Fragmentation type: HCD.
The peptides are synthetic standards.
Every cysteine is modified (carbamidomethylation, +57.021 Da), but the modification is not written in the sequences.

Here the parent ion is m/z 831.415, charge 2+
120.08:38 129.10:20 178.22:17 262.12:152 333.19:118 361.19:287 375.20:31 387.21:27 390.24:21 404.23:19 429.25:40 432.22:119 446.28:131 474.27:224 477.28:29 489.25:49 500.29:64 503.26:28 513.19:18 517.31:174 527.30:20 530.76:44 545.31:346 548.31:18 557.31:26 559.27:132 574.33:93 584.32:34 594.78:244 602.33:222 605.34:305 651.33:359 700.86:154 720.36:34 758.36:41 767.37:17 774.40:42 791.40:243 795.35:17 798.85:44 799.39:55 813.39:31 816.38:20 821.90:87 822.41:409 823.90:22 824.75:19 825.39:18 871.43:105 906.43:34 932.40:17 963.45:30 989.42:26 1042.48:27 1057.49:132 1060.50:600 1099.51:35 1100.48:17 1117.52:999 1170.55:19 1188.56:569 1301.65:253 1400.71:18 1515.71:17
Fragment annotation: 120.08: immonium F; 129.10: y1-H2O+; 262.12: b3+; 333.19: a4+; 361.19: b4+; 390.24: y3+; 474.27: b5+; 477.28: y4+; 513.19: internal PGDADG; 517.31: a6+; 527.30: b6-H2O+; 530.76: y11++; 545.31: b6+; 559.27: y12++; 574.33: a7+; 584.32: b7-H2O+; 594.78: y13++; 602.33: b7+; 605.34: y6+; 651.33: y14++; 700.86: y15++; 720.36: y7+; 758.36: b17++; 774.40: y16++; 791.40: y8+; 822.41: parent-H2O++; 871.43: b10+; 906.43: y9+; 963.45: y10+; 1042.48: y11-H2O+; 1057.49: b12+; 1060.50: y11+; 1099.51: y12-H2O+; 1117.52: y12+; 1170.55: y13-H2O+; 1188.56: y13+; 1301.65: y14+; 1400.71: y15+; 1515.71: b17+
Peptide: GGFVLAGPGDADGASSRK 0.99
Modified residues: none
Matched intensity: 87%
Bonds covered: 14 of 17
Observed mass: 1660.815 Da
Order not shown by the fragments: G13-A14, S16-R17